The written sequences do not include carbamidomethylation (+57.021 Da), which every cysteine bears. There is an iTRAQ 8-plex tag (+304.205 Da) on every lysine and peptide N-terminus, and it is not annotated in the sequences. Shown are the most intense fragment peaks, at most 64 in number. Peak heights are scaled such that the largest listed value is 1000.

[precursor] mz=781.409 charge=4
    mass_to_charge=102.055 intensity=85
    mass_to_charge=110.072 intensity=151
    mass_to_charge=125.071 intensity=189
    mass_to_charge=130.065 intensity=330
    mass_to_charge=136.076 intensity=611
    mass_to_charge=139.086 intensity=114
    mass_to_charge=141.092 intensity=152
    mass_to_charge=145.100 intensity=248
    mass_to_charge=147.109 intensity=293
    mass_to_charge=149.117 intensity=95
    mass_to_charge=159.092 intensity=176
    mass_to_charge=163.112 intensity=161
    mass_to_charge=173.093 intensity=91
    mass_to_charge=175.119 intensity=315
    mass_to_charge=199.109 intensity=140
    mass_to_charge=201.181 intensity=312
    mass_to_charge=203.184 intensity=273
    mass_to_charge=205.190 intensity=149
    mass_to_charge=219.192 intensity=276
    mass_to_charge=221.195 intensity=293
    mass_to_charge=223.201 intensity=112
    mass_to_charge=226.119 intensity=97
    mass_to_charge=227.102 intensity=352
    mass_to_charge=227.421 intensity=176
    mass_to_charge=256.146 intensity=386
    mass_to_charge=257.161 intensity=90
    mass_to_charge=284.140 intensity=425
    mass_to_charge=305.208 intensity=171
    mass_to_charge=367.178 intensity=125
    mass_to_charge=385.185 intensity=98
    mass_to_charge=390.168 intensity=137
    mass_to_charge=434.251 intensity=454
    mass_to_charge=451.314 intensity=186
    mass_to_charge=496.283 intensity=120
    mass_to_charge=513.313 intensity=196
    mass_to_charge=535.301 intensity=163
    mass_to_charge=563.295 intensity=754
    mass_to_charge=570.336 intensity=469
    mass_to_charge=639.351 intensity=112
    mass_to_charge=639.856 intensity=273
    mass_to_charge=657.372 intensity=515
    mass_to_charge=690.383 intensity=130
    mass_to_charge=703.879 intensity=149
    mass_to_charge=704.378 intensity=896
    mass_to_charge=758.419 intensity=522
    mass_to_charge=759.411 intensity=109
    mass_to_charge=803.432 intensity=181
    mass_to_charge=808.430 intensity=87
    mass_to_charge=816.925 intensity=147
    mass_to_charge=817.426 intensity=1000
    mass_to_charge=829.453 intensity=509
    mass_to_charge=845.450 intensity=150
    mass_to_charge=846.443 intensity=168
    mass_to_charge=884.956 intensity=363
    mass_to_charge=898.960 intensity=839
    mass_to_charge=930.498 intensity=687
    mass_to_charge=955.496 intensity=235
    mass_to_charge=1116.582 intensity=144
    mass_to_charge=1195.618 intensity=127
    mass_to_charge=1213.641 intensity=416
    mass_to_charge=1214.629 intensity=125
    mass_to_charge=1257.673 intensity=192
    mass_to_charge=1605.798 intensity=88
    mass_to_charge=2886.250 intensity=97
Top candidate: EEPGEKEPEYIPWTATSGPAGIR [0.99]
Monoisotopic mass: 3121.6182 Da; Share of listed intensity explained: 68%; Neutral mass: 3121.607 Da; Residues the ladder does not order: P3-K6, P8-E9, P19-I22
Peaks accounted for:
    mass_to_charge=102.055 intensity=85 assignment=imm. E
    mass_to_charge=110.072 intensity=151 assignment=?
    mass_to_charge=125.071 intensity=189 assignment=?
    mass_to_charge=130.065 intensity=330 assignment=?
    mass_to_charge=136.076 intensity=611 assignment=imm. Y
    mass_to_charge=139.086 intensity=114 assignment=?
    mass_to_charge=141.092 intensity=152 assignment=?
    mass_to_charge=145.100 intensity=248 assignment=?
    mass_to_charge=147.109 intensity=293 assignment=?
    mass_to_charge=149.117 intensity=95 assignment=?
    mass_to_charge=159.092 intensity=176 assignment=imm. W
    mass_to_charge=163.112 intensity=161 assignment=?
    mass_to_charge=173.093 intensity=91 assignment=internal-TA
    mass_to_charge=175.119 intensity=315 assignment=y1
    mass_to_charge=199.109 intensity=140 assignment=internal-EP-28
    mass_to_charge=201.181 intensity=312 assignment=?
    mass_to_charge=203.184 intensity=273 assignment=?
    mass_to_charge=205.190 intensity=149 assignment=?
    mass_to_charge=219.192 intensity=276 assignment=?
    mass_to_charge=221.195 intensity=293 assignment=?
    mass_to_charge=223.201 intensity=112 assignment=?
    mass_to_charge=226.119 intensity=97 assignment=internal-GPA
    mass_to_charge=227.102 intensity=352 assignment=internal-EP
    mass_to_charge=227.421 intensity=176 assignment=?
    mass_to_charge=256.146 intensity=386 assignment=internal-PW-28
    mass_to_charge=257.161 intensity=90 assignment=y5^2
    mass_to_charge=284.140 intensity=425 assignment=internal-PW
    mass_to_charge=305.208 intensity=171 assignment=?
    mass_to_charge=367.178 intensity=125 assignment=internal-PWT-18
    mass_to_charge=385.185 intensity=98 assignment=internal-PWT
    mass_to_charge=390.168 intensity=137 assignment=internal-PEY
    mass_to_charge=434.251 intensity=454 assignment=b1
    mass_to_charge=451.314 intensity=186 assignment=?
    mass_to_charge=496.283 intensity=120 assignment=y5-17
    mass_to_charge=513.313 intensity=196 assignment=y5
    mass_to_charge=535.301 intensity=163 assignment=a2
    mass_to_charge=563.295 intensity=754 assignment=b2
    mass_to_charge=570.336 intensity=469 assignment=y6
    mass_to_charge=639.351 intensity=112 assignment=y7-18
    mass_to_charge=639.856 intensity=273 assignment=b6^2
    mass_to_charge=657.372 intensity=515 assignment=y7
    mass_to_charge=690.383 intensity=130 assignment=?
    mass_to_charge=703.879 intensity=149 assignment=?
    mass_to_charge=704.378 intensity=896 assignment=b7^2
    mass_to_charge=758.419 intensity=522 assignment=y8
    mass_to_charge=759.411 intensity=109 assignment=?
    mass_to_charge=803.432 intensity=181 assignment=?
    mass_to_charge=808.430 intensity=87 assignment=b9-18^2
    mass_to_charge=816.925 intensity=147 assignment=?
    mass_to_charge=817.426 intensity=1000 assignment=b9^2
    mass_to_charge=829.453 intensity=509 assignment=y9
    mass_to_charge=845.450 intensity=150 assignment=?
    mass_to_charge=846.443 intensity=168 assignment=?
    mass_to_charge=884.956 intensity=363 assignment=?
    mass_to_charge=898.960 intensity=839 assignment=b10^2
    mass_to_charge=930.498 intensity=687 assignment=y10
    mass_to_charge=955.496 intensity=235 assignment=b11^2
    mass_to_charge=1116.582 intensity=144 assignment=y11
    mass_to_charge=1195.618 intensity=127 assignment=y12-18
    mass_to_charge=1213.641 intensity=416 assignment=y12
    mass_to_charge=1214.629 intensity=125 assignment=?
    mass_to_charge=1257.673 intensity=192 assignment=?
    mass_to_charge=1605.798 intensity=88 assignment=?
    mass_to_charge=2886.250 intensity=97 assignment=?

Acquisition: Sample: Capra hircus. Experimental condition: strain: Anhui white goat; material: ovary; itraq mix: prepubertal and pubertal ovaries. Digest: trypsin. Note that the instrument was Q Exactive HF.